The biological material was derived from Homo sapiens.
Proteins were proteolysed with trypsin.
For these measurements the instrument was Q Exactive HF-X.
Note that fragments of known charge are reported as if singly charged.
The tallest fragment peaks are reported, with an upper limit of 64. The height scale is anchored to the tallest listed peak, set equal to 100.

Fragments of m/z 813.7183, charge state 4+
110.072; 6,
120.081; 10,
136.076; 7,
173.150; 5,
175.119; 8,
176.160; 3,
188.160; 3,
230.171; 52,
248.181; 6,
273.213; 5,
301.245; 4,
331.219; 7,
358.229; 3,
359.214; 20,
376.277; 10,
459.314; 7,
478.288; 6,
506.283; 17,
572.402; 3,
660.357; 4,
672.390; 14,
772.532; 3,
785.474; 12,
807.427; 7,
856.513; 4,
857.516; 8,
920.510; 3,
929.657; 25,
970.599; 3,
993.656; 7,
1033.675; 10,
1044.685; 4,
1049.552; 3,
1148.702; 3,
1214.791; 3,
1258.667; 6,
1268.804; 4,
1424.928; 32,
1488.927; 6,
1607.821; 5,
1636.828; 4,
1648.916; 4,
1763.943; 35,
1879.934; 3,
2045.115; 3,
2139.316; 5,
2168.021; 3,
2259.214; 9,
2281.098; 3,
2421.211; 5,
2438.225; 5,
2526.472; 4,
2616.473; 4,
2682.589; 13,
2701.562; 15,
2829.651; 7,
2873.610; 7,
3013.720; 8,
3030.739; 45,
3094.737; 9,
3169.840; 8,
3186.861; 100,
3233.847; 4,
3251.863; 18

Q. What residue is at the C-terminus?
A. K = lysine.

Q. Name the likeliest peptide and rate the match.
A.
* [+229.1629]-EFPGFLENQK[+229.1629]DPLAVDK[+229.1629]IM[+15.9949]K[+229.1629], confident

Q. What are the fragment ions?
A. 376.277 [y1]; 993.656 [y4]; 1488.927 [y9]; 359.214 [b1]; 506.283 [b2]; 660.357 [b4]; 807.427 [b5]; 920.510 [b6]; 1049.552 [b7]; 1648.916 [b10]; 1763.943 [b11]; 2045.115 [b14]; 2259.214 [b16]; 2616.473 [b17]; 459.314 [y2-CH4SO]; 572.402 [y3-CH4SO]; 929.657 [y4-CH4SO]; 1044.685 [y5-CH4SO]; 1214.791 [y7-CH4SO]; 1424.928 [y9-CH4SO]; 2139.316 [y13-CH4SO]; 2682.589 [y18-CH4SO]; 2829.651 [y19-CH4SO]; 331.219 [a1]; 478.288 [a2]; 3251.863 [precursor]; 120.081 [F immonium]; 230.171 [intact tag]